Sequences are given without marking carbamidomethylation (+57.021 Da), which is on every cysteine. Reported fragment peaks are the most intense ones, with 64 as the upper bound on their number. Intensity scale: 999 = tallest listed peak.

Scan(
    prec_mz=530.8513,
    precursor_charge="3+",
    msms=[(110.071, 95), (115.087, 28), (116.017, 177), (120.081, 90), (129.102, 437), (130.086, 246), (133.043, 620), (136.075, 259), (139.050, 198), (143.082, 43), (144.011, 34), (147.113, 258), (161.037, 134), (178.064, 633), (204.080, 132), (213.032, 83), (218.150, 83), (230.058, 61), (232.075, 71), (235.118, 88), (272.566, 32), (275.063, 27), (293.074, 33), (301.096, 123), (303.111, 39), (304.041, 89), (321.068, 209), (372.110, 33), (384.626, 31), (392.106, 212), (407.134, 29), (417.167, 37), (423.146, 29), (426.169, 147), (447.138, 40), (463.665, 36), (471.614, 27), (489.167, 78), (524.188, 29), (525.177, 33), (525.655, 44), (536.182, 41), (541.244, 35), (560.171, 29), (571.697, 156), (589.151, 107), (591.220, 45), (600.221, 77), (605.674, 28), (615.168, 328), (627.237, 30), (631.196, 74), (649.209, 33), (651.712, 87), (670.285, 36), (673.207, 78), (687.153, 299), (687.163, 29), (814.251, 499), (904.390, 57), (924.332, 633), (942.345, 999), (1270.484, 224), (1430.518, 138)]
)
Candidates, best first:
- CCAAADPHECYAK, carrying a calcium ion in place of two protons (+37.947 Da) at an undetermined site	90%
Source protein: Albumin (ALB, P02768) | Location: 384-396 | Organism: Homo sapiens | Neutral mass: 1589.532 Da
Explained peaks: {"imm. H": 110.071, "y1-H2O": 129.102, "y1-NH3": 130.086, "a1": 133.043, "imm. Y": 136.075, "y1": 147.113, "y2": 218.150, "a2": 293.074, "internal-CAA": 303.111, "b2": 321.068, "b3": 392.106, "internal-PHEC": 524.188, "precursor-NH3³⁺": 525.177, "b9²⁺": 525.655, "y4": 541.244, "y10-H2O²⁺": 591.220, "y10²⁺": 600.221, "b10²⁺": 605.674, "y11-NH3²⁺": 627.237, "y5": 670.285, "b6": 687.153, "y7": 904.390, "y11": 1270.484, "y12": 1430.518}

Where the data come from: This sample is of Homo sapiens origin. Conditions of this sample: material: cerebrospinal fluid. Protease used: trypsin. The peptides were measured on Q Exactive. Fragments with a clear isotope pattern were recalculated as singly charged ions.